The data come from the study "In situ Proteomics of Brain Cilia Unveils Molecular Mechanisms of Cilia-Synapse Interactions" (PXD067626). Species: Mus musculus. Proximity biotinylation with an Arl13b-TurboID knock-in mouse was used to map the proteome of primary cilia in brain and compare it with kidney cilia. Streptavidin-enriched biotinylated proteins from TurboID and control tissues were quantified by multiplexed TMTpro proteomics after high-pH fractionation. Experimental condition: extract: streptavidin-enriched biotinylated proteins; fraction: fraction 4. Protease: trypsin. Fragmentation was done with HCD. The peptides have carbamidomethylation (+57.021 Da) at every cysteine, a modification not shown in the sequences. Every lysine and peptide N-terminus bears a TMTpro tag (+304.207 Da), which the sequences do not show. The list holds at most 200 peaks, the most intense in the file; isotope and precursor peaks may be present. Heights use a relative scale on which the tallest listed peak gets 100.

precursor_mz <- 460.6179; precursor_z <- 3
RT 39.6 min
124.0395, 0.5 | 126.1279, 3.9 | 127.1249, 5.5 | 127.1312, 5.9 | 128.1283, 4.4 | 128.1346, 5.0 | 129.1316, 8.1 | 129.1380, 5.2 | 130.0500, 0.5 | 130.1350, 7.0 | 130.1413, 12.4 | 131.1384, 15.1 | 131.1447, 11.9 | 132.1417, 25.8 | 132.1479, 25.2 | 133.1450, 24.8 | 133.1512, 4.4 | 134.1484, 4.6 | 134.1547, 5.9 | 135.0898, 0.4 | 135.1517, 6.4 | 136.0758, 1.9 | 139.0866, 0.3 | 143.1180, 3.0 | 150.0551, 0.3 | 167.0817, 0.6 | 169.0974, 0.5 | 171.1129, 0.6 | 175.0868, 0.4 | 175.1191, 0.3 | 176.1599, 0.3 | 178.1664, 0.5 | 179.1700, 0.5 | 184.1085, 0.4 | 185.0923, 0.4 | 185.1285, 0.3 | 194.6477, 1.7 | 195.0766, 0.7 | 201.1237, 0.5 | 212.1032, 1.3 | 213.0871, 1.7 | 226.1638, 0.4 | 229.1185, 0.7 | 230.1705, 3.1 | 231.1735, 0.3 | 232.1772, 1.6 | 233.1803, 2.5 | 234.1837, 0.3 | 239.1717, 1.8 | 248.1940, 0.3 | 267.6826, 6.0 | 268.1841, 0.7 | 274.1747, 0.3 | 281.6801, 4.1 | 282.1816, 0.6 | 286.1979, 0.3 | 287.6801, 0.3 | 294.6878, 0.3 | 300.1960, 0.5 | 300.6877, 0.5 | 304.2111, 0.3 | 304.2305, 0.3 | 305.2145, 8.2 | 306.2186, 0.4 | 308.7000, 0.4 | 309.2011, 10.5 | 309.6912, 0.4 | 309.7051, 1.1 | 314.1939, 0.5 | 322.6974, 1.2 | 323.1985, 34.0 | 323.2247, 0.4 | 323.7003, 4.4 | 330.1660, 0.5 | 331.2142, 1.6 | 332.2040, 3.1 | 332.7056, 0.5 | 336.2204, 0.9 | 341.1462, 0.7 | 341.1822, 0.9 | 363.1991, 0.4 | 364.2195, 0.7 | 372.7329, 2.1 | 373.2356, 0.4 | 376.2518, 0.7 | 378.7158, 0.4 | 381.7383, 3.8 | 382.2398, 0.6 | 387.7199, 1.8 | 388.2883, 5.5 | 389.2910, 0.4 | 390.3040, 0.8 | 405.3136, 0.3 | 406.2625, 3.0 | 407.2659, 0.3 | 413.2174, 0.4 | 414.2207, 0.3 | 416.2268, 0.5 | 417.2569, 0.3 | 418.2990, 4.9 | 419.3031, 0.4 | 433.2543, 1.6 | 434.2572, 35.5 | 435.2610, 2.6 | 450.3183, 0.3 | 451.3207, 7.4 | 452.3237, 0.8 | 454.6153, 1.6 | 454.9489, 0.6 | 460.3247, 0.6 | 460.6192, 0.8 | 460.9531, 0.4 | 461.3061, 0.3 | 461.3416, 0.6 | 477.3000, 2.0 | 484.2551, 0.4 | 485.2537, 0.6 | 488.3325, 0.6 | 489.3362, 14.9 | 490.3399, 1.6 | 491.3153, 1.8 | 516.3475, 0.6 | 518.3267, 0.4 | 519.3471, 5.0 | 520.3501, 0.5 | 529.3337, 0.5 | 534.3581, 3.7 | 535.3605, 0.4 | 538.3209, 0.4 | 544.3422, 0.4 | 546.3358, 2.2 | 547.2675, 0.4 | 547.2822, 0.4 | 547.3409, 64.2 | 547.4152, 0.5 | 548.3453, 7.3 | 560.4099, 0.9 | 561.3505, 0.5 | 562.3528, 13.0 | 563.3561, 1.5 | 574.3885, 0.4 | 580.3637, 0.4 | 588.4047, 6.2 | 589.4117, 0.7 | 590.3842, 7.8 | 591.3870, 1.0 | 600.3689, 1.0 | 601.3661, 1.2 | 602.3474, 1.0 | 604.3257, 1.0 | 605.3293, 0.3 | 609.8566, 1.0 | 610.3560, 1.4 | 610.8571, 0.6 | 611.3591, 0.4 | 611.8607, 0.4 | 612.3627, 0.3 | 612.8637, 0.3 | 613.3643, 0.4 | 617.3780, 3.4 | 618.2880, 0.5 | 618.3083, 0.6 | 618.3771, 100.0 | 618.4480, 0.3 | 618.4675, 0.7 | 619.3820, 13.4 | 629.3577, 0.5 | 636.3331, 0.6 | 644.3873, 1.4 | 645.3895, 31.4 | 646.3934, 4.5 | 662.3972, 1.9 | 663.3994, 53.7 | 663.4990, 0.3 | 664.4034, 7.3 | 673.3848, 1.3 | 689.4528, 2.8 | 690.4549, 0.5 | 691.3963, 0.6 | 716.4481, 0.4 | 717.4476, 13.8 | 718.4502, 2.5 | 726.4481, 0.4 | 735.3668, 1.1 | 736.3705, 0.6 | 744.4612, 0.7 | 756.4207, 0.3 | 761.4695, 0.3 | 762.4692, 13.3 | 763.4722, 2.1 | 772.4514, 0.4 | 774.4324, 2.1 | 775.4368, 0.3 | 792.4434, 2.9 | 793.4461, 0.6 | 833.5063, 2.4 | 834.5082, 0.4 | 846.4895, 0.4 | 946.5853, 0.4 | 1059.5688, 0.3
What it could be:
#1 ALEVPDK, favoured
Observed mass: 1378.832 Da
Ion assignments: reporter ion = 126.13, reporter ion = 127.12, reporter ion = 127.13, reporter ion = 128.13, reporter ion = 128.13, reporter ion = 129.13, reporter ion = 129.14, reporter ion = 130.14, reporter ion = 130.14, reporter ion = 131.14, reporter ion = 131.14, reporter ion = 132.14, reporter ion = 132.15, reporter ion = 133.15, reporter ion = 133.15, reporter ion = 134.15, reporter ion = 134.15, reporter ion = 135.15, internal PD-CO = 185.09, internal EV-CO = 201.12, internal PD = 213.09, y1++ = 226.16, internal EV = 229.12, tag ion = 305.21, tag ion M+1 = 306.22, y3-H2O++ = 323.20, y3-H2O++ M+1 = 323.70, y3++ = 332.20, y3++ M+1 = 332.71, y4-H2O++ = 372.73, y4-H2O++ M+1 = 373.24, b1 = 376.25, y4++ = 381.74, y4++ M+1 = 382.24, y1 = 451.32, y1 M+1 = 452.32, p-H2O+++ = 454.62, p-H2O+++ M+1 = 454.95, p+++ = 460.62, p+++ M+1 = 460.95, b2 = 489.34, b2 M+1 = 490.34, a3 = 590.38, a3 M+1 = 591.39, b3-H2O = 600.37, b3 = 618.38, b3 M+1 = 619.38, y3-H2O = 645.39, y3-H2O M+1 = 646.39, y3 = 663.40, y3 M+1 = 664.40, a4 = 689.45, a4 M+1 = 690.45, b4 = 717.45, b4 M+1 = 718.45, y4-H2O = 744.46, y4 = 762.47, y4 M+1 = 763.47